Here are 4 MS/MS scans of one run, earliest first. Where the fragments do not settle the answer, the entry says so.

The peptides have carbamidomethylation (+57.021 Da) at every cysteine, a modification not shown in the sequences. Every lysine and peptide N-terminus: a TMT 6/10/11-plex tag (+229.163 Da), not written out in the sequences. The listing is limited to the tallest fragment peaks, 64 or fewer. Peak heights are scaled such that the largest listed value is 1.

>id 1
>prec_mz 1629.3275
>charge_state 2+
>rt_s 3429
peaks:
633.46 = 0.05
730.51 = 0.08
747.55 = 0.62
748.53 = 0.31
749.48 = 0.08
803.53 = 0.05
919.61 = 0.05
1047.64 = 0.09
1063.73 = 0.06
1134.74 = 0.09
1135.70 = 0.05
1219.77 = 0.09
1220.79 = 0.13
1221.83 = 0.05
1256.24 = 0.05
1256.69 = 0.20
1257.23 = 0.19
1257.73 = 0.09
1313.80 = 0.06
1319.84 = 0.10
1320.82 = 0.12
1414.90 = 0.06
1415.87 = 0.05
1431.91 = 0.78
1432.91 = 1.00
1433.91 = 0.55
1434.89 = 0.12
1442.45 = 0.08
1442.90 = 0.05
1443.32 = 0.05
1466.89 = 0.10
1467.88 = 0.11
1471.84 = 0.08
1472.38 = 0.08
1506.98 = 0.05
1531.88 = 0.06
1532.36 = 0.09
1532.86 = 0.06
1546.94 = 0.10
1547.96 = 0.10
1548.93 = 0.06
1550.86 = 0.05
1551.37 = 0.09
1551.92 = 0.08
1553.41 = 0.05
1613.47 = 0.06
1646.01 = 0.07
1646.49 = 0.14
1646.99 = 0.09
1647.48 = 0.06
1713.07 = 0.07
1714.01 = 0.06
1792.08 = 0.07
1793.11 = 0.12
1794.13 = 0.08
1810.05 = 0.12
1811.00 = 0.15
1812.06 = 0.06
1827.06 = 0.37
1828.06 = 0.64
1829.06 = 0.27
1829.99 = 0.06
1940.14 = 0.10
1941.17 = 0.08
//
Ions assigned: 633.46 [y3]; 730.51 [y4-NH3]; 747.55 [y4]; 748.53 [y4 isotope]; 803.53 [b6]; 919.61 [y6]; 1047.64 [y8]; 1063.73 [b8]; 1134.74 [y9]; 1135.70 [y9 isotope]; 1219.77 [b9]; 1256.24 [b22²⁺]; 1319.84 [y11]; 1320.82 [y22²⁺]; 1414.90 [b11-NH3]; 1415.87 [b11-NH3 isotope]; 1431.91 [b11]; 1432.91 [b25-H2O²⁺]; 1442.90 [y24²⁺]; 1466.89 [y12]; 1713.07 [y14]; 1714.01 [y14 isotope]; 1792.08 [b14]; 1810.05 [y15-NH3]; 1811.00 [y15-NH3 isotope]; 1827.06 [y15]
What it could be: {"SGPFGQIFRPDNFVFGQSGAGN(+0.98)NWAK": "low", "SGPFGQIFRPDNFVFGQSGAGNN(+0.98)WAK": "very low"}
The doubt is over which residue is modified.

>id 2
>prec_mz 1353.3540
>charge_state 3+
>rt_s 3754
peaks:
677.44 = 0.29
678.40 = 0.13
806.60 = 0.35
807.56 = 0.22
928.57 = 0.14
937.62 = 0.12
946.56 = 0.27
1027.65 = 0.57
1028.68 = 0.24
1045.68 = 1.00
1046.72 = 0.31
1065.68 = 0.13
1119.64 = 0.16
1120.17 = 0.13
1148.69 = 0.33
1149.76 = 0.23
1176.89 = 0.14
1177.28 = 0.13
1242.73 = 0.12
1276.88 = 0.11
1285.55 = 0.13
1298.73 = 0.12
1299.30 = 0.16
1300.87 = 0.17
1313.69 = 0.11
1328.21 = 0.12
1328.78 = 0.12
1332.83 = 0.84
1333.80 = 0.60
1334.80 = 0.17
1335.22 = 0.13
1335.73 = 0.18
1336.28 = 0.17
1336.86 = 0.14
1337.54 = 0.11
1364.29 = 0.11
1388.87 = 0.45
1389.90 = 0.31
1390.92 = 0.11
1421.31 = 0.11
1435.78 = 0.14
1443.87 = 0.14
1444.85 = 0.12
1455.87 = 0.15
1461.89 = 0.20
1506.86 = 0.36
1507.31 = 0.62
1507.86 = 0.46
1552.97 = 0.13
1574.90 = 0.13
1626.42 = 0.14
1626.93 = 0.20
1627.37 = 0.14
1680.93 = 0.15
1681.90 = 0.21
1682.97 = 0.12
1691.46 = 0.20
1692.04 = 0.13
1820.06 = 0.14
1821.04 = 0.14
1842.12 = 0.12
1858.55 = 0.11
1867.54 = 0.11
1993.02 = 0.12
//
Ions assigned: 677.44 [b4]; 678.40 [b4 isotope]; 806.60 [y4]; 807.56 [y4 isotope]; 928.57 [b7-H2O]; 937.62 [y5]; 946.56 [b7]; 1027.65 [b8-H2O]; 1045.68 [b8]; 1046.72 [b8 isotope]; 1065.68 [y16²⁺]; 1119.64 [b19²⁺]; 1148.69 [y7]; 1149.76 [y7 isotope]; 1177.28 [b20²⁺]; 1242.73 [b21²⁺]; 1299.30 [b22²⁺]; 1332.83 [y9]; 1333.80 [y9 isotope]; 1335.73 [y21²⁺]; 1388.87 [b11]; 1389.90 [b11 isotope]; 1443.87 [y10-H2O]; 1444.85 [y10-H2O isotope]; 1455.87 [b25²⁺]; 1461.89 [y10]; 1507.31 [y24²⁺]; 1574.90 [y11]; 1626.93 [b28²⁺]; 1691.46 [y28²⁺]; 1842.12 [b31²⁺]; 1858.55 [y31²⁺]; 1993.02 [y15]
What it could be: {"IGYNPATVPFVPISGWHGDN(+0.98)MLEPSPNMPWFK": "high"}
Molecular formula: C185[13C]8H279N41[15N]2O49S2
Theoretical neutral mass: 4057.0312 Da
Bonds covered: 16 of 31
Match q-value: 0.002

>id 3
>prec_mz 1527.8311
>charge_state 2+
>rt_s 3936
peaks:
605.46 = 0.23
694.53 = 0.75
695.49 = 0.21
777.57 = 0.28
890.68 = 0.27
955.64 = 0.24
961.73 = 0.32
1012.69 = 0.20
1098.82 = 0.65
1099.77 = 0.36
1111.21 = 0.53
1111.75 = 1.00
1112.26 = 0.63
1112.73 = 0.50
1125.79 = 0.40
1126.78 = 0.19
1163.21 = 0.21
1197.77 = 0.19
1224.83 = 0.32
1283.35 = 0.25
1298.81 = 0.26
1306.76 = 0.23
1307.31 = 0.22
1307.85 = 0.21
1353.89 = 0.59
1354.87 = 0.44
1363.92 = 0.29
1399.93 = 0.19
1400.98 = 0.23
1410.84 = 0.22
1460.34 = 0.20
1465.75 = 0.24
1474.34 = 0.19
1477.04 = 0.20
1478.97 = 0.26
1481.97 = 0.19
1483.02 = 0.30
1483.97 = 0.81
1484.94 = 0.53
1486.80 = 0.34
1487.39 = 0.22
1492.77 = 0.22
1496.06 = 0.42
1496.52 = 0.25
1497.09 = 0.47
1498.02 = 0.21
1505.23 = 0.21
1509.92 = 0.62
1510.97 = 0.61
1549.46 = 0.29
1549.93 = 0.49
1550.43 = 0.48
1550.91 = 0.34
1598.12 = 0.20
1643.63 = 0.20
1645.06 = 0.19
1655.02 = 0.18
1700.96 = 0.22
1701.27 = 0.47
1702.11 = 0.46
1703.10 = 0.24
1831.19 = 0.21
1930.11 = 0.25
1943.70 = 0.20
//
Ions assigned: -
What it could be: unidentified

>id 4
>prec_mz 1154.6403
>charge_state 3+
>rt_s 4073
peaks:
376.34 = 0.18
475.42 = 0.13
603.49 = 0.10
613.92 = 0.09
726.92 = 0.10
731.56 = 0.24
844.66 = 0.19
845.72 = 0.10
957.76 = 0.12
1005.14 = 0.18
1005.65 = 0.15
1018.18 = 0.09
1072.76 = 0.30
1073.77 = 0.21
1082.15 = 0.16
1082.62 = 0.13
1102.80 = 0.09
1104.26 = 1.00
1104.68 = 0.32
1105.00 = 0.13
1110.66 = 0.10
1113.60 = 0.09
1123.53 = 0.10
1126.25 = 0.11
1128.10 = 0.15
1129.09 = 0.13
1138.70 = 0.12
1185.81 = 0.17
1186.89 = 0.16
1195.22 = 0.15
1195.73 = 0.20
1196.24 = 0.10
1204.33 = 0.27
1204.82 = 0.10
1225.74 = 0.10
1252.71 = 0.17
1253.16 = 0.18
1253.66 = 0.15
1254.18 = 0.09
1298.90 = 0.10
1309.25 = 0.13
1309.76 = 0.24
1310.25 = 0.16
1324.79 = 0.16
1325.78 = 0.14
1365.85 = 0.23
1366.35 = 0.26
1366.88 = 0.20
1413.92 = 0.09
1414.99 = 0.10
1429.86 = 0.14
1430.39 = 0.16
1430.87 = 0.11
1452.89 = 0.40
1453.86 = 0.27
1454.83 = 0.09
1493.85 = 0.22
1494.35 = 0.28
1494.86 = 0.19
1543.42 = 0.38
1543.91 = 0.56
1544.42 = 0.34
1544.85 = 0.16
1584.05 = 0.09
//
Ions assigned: 376.34 [y1]; 475.42 [y2]; 603.49 [y3]; 726.92 [b12²⁺]; 731.56 [y4]; 844.66 [y5]; 845.72 [y5 isotope]; 957.76 [y6]; 1005.14 [y16²⁺]; 1072.76 [y7]; 1073.77 [y7 isotope]; 1082.15 [b19²⁺]; 1110.66 [b9]; 1138.70 [b20²⁺]; 1185.81 [y8]; 1186.89 [y8 isotope]; 1195.22 [b21²⁺]; 1225.74 [b10]; 1252.71 [b22²⁺]; 1298.90 [y9]; 1309.25 [b23²⁺]; 1324.79 [b11]; 1325.78 [b11 isotope]; 1365.85 [b24²⁺]; 1413.92 [y10]; 1414.99 [y10 isotope]; 1429.86 [b25²⁺]; 1452.89 [b12]; 1453.86 [b12 isotope]; 1493.85 [b26²⁺]; 1543.42 [b27²⁺]; 1584.05 [y12]
What it could be: {"AHVTLGCAADVQPVQTGLDLLDILQQVK via the M+1 peak": "high"}
Molecular formula: C147[13C]8H260N38[15N]2O46S
Theoretical neutral mass: 3459.9165 Da
Bonds covered: 15 of 27

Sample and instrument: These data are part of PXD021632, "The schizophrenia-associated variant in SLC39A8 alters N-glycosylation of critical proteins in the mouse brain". The analysed material came from Mus musculus. The study asks whether the schizophrenia-associated A391T variant of the manganese transporter SLC39A8 changes protein N-glycosylation in the brain, using homozygous knock-in mice compared with wild type. Cortex N-glycopeptides from several mice were enriched, TMT-labelled, pooled and fractionated by high-pH reversed phase. These runs are fractions of one multiplexed pool. Experimental condition: material: cerebral cortex; time: adult; extract: N-glycopeptides (HILIC and multi-lectin enrichment, PNGase F deglycosylated); fraction: 15. Digestion protease: trypsin. Mass spectrometer: Orbitrap Fusion Lumos. Fragmentation method: CID. Low-resolution MS/MS; allow 0.5 m/z on fragment masses.